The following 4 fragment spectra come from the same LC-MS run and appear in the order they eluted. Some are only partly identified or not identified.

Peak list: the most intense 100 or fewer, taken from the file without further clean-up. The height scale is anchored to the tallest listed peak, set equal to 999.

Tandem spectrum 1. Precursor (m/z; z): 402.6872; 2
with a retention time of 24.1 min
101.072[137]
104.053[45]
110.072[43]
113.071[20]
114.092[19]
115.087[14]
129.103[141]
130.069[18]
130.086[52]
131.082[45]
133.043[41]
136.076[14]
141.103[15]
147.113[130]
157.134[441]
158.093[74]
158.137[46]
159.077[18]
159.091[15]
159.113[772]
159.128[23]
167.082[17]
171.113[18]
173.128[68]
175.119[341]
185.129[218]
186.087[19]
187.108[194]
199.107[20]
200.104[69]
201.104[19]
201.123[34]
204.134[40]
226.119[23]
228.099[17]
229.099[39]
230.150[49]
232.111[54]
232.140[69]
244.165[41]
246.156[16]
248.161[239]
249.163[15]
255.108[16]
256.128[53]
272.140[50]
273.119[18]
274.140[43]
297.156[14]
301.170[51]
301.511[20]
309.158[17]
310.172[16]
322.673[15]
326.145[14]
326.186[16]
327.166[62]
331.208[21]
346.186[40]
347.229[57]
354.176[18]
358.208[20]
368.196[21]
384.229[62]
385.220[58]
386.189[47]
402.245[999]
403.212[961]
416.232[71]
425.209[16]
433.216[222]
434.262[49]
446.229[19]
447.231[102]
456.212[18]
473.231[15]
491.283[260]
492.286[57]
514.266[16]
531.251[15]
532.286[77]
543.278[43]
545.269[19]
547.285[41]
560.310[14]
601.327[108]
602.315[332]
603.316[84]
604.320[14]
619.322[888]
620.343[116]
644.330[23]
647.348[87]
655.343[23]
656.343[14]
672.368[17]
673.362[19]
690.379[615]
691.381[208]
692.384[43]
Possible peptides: {"C[Carbamidomethyl]PTDVGR": "leaning, 80%"}
Annotation:
a1	133.04
y1-NH3	158.09
y1	175.12
y2	232.14
y5 2+	274.14
y6 2+	322.67
y3	331.21
y4	446.23
y5	547.29
y6	644.33

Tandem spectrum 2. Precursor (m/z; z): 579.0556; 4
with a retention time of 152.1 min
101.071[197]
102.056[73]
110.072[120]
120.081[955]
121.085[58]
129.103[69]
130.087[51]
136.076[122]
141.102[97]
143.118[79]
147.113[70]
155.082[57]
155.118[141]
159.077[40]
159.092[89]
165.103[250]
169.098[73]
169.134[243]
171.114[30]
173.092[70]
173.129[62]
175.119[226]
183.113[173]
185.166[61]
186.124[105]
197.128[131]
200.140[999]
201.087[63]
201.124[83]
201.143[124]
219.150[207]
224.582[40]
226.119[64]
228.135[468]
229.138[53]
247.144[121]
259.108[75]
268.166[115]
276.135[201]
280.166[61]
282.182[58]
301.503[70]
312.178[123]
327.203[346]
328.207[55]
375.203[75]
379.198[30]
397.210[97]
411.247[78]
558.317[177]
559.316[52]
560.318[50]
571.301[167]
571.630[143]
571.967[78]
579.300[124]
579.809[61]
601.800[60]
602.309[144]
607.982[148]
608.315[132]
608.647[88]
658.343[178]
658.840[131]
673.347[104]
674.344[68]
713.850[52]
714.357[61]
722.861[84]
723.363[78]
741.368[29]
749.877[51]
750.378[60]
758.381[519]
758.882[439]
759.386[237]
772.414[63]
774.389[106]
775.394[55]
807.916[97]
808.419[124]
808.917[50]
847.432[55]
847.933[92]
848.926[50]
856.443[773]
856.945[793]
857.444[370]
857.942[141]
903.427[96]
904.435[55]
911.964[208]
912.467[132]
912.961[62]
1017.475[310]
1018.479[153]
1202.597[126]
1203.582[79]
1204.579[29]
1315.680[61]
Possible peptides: {"NLVFQPVAELK[Carbamidomethyl]NETDFVHR": "fairly confident, 90%"}
Molecular formula: C104H161N29O31 | Calculated mass: 2312.1913 Da
Annotation:
immonium Q	101.07
immonium E	102.06
immonium H	110.07
immonium F	120.08
immonium F iso1	121.09
int(VA-CO)	143.12
int(PV-CO)	169.13
int(VA)	171.11
int(AE-CO)	173.09
y1	175.12
int(PV)	197.13
a2	200.14
int(AE)	201.09
a2 iso1	201.14
int(VF-CO)	219.15
int(QP)	226.12
b2	228.14
b2 iso1	229.14
int(VF)	247.14
int(PVA)	268.17
int(FQ)	276.14
y2	312.18
b3	327.20
b3 iso1	328.21
int(VFQ)	375.20
int(PVAE)	397.21
y3	411.25
y4	558.32
y4 iso1	559.32
y14 3+	571.30
y14 3+ iso1	571.63
y14 3+ iso2	571.97
y9 2+	601.80
y10 2+	658.34
y10 2+ iso1	658.84
y5	673.35
y5 iso1	674.34
y11-NH3 2+	714.36
y11 2+	722.86
y11 2+ iso1	723.36
y12-NH3 2+	749.88
y12-NH3 2+ iso1	750.38
y12 2+	758.38
y12 2+ iso1	758.88
y12 2+ iso2	759.39
y6	774.39
y6 iso1	775.39
y13 2+	807.92
y13 2+ iso1	808.42
y13 2+ iso2	808.92
y14-H2O 2+	847.43
y14-NH3 2+	847.93
y14 2+	856.44
y14 2+ iso1	856.95
y14 2+ iso2	857.44
y14 2+ iso3	857.94
y7	903.43
y7 iso1	904.44
y15-NH3 2+	911.96
y15-NH3 2+ iso1	912.47
y8	1017.48
y8 iso1	1018.48
y9	1202.60
y10	1315.68

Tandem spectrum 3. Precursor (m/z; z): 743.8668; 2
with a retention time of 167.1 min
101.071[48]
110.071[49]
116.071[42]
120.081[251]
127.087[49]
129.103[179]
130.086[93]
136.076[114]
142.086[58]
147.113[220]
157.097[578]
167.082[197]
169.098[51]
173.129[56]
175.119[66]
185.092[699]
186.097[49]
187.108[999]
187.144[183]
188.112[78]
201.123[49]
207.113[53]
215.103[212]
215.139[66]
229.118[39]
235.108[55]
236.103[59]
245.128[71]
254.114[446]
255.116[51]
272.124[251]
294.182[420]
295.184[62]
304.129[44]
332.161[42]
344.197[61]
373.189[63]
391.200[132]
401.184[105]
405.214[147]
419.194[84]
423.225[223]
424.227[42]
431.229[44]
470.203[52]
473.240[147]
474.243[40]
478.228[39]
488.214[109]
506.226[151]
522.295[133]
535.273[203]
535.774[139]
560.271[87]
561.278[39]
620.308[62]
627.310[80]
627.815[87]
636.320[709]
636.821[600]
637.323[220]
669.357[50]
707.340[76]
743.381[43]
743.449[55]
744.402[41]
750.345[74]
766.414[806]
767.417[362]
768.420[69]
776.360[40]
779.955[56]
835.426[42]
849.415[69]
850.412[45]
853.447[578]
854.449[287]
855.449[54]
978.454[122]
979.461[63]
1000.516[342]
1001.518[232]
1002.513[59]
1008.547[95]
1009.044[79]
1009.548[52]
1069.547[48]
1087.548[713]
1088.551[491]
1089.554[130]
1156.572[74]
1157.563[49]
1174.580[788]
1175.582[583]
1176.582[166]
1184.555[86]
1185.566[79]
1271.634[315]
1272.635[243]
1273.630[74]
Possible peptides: {"DVPSSFSPFVEFK picked at isotope +1": "confident, 99%"}
Molecular formula: C71H100N14O21 | Calculated mass: 1484.7187 Da
Annotation:
immonium F	120.08
y1-H2O	129.10
y1-NH3	130.09
y1	147.11
int(PS-CO)	157.10
int(PS-H2O)	167.08
int(PS)	185.09
int(PS) iso1	186.10
a2	187.11
a2 iso1	188.11
int(VE-CO)	201.12
int(SF-CO)	207.11
b2	215.10
int(VE)	229.12
int(SF)	235.11
int(PF)	245.13
int(PSS-H2O)	254.11
int(PSS-H2O) iso1	255.12
int(PSS)	272.12
y2	294.18
y2 iso1	295.18
int(FSP)	332.16
int(PFV)	344.20
y3-H2O	405.21
int(PSSF)	419.19
y3	423.23
y3 iso1	424.23
int(SPFV)	431.23
int(PFVE)	473.24
int(PFVE) iso1	474.24
int(PSSFS)	506.23
y4	522.30
y9-H2O 2+	535.27
y9-H2O 2+ iso1	535.77
int(PFVEF)	620.31
y11-H2O 2+	627.31
y11-H2O 2+ iso1	627.82
y11 2+	636.32
y11 2+ iso1	636.82
y11 2+ iso2	637.32
y5	669.36
y6	766.41
y6 iso1	767.42
y6 iso2	768.42
y7	853.45
y7 iso1	854.45
y7 iso2	855.45
y8	1000.52
y8 iso1	1001.52
y8 iso2	1002.51
y9	1087.55
y9 iso1	1088.55
y9 iso2	1089.55
y10-H2O	1156.57
y10	1174.58
y10 iso1	1175.58
y10 iso2	1176.58
y11	1271.63
y11 iso1	1272.64
y11 iso2	1273.63

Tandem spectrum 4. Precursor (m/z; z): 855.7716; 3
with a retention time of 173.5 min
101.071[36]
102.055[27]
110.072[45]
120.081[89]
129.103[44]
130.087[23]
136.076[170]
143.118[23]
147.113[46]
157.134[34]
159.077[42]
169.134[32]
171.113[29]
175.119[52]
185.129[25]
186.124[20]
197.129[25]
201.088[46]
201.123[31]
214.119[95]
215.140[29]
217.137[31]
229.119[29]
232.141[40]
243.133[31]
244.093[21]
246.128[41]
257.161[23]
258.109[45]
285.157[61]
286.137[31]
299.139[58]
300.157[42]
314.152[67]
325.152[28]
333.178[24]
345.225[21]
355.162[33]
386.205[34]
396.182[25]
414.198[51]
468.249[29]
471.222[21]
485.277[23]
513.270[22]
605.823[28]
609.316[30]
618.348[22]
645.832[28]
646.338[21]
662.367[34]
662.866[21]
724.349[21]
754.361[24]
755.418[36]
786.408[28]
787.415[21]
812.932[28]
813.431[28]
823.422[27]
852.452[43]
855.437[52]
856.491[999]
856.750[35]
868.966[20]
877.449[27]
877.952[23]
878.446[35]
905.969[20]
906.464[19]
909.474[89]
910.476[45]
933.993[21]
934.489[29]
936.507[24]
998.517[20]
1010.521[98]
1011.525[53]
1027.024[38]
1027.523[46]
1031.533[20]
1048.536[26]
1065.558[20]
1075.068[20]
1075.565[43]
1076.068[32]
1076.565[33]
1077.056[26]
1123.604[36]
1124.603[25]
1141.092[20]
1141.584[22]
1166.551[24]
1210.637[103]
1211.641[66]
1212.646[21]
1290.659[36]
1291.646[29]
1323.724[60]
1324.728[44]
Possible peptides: {"GGVAEVE[Carbamidomethyl]IEDSVISLTGPHC[Carbamidomethyl]IIGR": "leaning, 65%", "GGVAE[Carbamidomethyl]VEIEDSVISLTGPHC[Carbamidomethyl]IIGR": "doubtful, 5%"}
Too few site-determining ions to place the modification firmly.
Annotation (top candidate):
immonium E	102.06
immonium H	110.07
y1	175.12
a3	186.12
b3	214.12
y2	232.14
a4	257.16
b4	285.16
int(VAE)	300.16
y3	345.23
a5	386.21
b5	414.20
a6	485.28
b6	513.27
y11 2+	605.82
y12 2+	662.37
y12 2+ iso1	662.87
y14 2+	755.42
y15 2+	812.93
y15 2+ iso1	813.43
y7	852.45
y16 2+	877.45
y16 2+ iso1	877.95
y16 2+ iso2	878.45
y8	909.47
y8 iso1	910.48
y17 2+	933.99
y17 2+ iso1	934.49
y9	1010.52
y9 iso1	1011.53
y18 2+	1027.02
y18 2+ iso1	1027.52
y10	1123.60
y10 iso1	1124.60
y20 2+	1141.09
y20 2+ iso1	1141.58
y11	1210.64
y11 iso1	1211.64
y11 iso2	1212.65
y12	1323.72
y12 iso1	1324.73

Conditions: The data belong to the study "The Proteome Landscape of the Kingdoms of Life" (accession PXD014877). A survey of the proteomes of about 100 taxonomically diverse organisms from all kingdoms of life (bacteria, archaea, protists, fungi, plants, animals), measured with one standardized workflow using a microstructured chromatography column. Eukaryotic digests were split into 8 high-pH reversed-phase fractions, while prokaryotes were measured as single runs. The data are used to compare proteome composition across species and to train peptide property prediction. Sample conditions: organism: Gallus gallus; fraction: high-pH fraction 7. Cleaved with trypsin. Spectra were acquired by HCD fragmentation; the instrument was Q Exactive.